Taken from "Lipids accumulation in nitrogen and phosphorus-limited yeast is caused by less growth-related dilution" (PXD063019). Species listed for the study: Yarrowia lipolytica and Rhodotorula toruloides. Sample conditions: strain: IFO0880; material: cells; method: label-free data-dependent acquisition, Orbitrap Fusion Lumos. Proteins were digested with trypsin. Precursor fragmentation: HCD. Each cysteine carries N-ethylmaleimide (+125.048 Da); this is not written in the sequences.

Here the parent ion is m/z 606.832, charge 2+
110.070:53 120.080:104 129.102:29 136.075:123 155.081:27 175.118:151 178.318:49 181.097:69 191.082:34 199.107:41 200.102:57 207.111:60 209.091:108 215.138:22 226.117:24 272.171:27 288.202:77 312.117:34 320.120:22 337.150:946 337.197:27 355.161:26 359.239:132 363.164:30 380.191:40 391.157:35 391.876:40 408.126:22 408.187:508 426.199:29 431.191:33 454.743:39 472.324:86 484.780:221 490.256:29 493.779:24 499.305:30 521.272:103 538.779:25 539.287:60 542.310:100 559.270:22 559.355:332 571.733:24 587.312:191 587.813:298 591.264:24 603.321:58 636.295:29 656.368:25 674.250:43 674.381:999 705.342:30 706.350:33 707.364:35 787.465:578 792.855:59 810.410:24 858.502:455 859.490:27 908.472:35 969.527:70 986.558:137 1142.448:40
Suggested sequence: EPQALDSLAIR
Certainty: confident, 99%
Next best: n/a
Modified residues: none
Molecular formula: C52H89N15O18
Calculated monoisotopic mass: 1211.6510 Da
Backbone bonds with an ion: 10 of 10
Stretches of unproven order: none
Peak identities: 175.12 (y1) | 288.20 (y2) | 359.24 (y3) | 472.32 (y4) | 559.36 (y5) | 674.38 (y6) | 787.47 (y7) | 858.50 (y8) | 986.56 (y9) | 493.78 (y9^2+) | 542.31 (y10^2+) | 355.16 (b3) | 426.20 (b4) | 539.29 (b5) | 656.37 (y6-H2O) | 969.53 (y9-NH3) | 484.78 (y9-H2O^2+) | 209.09 (b2-H2O) | 337.15 (b3-H2O) | 408.19 (b4-H2O) | 521.27 (b5-H2O) | 636.30 (b6-H2O) | 199.11 (a2) | 200.10 (QA internal) | 226.12 (PQ internal)